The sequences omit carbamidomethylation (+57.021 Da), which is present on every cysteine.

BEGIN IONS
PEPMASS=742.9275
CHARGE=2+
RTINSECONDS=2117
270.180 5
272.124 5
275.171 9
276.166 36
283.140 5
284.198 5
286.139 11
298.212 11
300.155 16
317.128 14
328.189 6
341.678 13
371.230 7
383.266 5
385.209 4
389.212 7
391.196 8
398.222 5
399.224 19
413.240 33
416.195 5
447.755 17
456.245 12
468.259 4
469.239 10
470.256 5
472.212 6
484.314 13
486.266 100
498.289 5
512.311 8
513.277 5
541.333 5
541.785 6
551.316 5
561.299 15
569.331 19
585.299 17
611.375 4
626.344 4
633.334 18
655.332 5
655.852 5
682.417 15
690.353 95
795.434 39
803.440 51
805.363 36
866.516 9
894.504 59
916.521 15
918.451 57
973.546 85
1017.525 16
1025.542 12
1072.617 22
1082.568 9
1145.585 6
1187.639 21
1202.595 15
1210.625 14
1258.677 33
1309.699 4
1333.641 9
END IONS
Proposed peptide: LLADVGLLGFPNAGK [secure]
Mods: none; Chemical formula: C69H113N17O19; Share of listed intensity explained: 58%; Bond coverage: 11 of 14; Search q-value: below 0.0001; Observed mass: 1483.840 Da
Fragment matches: VGL internal (270.180), DVG internal (272.124), y3 (275.171), PNA internal (283.140), GLL internal (284.198), ADV internal (286.139), b3 (298.212), LAD internal (300.155), VGLL internal (383.266), DVGL internal (385.209), y4 (389.212), LADV internal (399.224), b4 (413.240), GFPN internal (416.195), y5-NH3 (469.239), a5 (484.314), y5 (486.266), b5 (512.311), a6 (541.333), b6-H2O (551.316), b6 (569.331), y6 (633.334), b7 (682.417), y7 (690.353), y8 (803.440), y9 (916.521), y10 (973.546), y11 (1072.617), y12 (1187.639), y13 (1258.677)
Likely co-fragmented peptide: AREDLPLVMGQVLDEGLDTR [z=3] - y2 (276.166), y3 (391.196), b4 (472.212), y5 (561.299), b5 (585.299), b7 (795.434), y7 (805.363), b8 (894.504), y8 (918.451), y9 (1017.525), b9 (1025.542), b10 (1082.568), y10 (1145.585), y11 (1202.595), b11 (1210.625), b12 (1309.699), y12 (1333.641)

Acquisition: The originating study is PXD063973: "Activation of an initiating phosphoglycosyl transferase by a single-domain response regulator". The sample is from Myxococcus xanthus DK 1622. Sample conditions: strain: DK1622 background; material: cells. Proteolysis: trypsin. Instrument: Orbitrap Exploris 480 (fragmentation by HCD).